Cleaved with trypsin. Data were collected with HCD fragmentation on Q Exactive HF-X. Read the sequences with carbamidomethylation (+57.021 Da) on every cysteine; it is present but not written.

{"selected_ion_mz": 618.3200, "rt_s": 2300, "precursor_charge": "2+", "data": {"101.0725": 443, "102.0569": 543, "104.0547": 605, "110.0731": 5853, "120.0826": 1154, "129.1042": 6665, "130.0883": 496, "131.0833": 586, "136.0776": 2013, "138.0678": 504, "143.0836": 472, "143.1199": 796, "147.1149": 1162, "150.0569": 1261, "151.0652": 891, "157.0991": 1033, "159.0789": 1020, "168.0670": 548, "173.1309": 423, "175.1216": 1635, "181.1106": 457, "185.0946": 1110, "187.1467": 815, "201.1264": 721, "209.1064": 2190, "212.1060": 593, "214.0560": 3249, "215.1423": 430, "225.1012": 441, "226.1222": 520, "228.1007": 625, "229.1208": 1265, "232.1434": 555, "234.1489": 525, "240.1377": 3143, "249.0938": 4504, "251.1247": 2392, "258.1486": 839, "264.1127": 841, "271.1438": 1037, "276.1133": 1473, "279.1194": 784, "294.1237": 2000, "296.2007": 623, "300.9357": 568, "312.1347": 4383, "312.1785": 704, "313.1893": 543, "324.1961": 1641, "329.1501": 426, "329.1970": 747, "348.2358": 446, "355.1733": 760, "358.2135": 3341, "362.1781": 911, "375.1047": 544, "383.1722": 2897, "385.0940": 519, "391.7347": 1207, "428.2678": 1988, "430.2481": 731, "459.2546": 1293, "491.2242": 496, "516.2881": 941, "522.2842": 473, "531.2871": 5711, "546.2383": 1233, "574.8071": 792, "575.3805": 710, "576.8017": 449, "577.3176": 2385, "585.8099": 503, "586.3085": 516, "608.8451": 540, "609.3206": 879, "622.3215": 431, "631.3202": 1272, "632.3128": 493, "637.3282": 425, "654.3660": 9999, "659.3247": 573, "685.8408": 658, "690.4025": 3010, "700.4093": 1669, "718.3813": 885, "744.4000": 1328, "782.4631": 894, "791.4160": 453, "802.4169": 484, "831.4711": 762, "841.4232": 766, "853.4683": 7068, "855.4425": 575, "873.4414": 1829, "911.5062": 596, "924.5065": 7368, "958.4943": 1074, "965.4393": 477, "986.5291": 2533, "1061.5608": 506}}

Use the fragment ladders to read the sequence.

Neutral precursor mass: 1234.625 Da, from m/z 618.3200 at charge 2+.

y series, C-terminal end first, starting from the mass of water plus a proton (19.018):
y1 175.1216: +156.1038 = R
y3 329.1970: +154.0754 = a gap (could be G + P, in either order)
y4 430.2481: +101.0511 = T
y5 577.3176: +147.0695 = F
y6 690.4025: +113.0849 = L/I
y7 853.4683: +163.0658 = Y
y8 924.5065: +71.0382 = A
y9 1061.5608: +137.0543 = H
Difference between MH+ and the last y ion: 174.07 = possibly S + S

We read the b series from the N-terminus, starting from a proton (1.007):
b ion 312.1347: +311.1274 = a gap that this step does not resolve
b ion 383.1722: +71.0375 = A
b ion 546.2383: +163.0661 = Y
b ion 659.3247: +113.0864 = L/I

From these steps alone: (174.07 Da)HAYLFT(154.0754 Da)R. Read L as L or I.

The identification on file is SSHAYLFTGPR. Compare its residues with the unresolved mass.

174.07 Da is SS, whose residues add up to 174.064.
154.0754 Da is GP, whose residues add up to 154.074.
Calculated mass 1234.609 Da; observed 1234.625 Da.

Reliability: 99%
Peak annotations:
ion	m/z
immonium H	110.0731
immonium F	120.0826
immonium Y	136.0776
y1	175.1216
b3-H2O	294.1237
b3	312.1347
y3	329.1970
b4	383.1722
y4	430.2481
y9-H2O 2+	522.2842
y9 2+	531.2871
b5	546.2383
y10 2+	574.8071
y5	577.3176
p-H2O 2+	609.3206
b6	659.3247
y6	690.4025
y7	853.4683
y8	924.5065
y9	1061.5608
Further peaks fit a co-eluting peptide: TM[Oxidation]IELDGTPNK (2+, m/z 617.81): y1 147.1149, b2 249.0938, y3 358.2135, b3 362.1781, b4 491.2242, y5 516.2881, y7 744.4000, y8 873.4414, y9 986.5291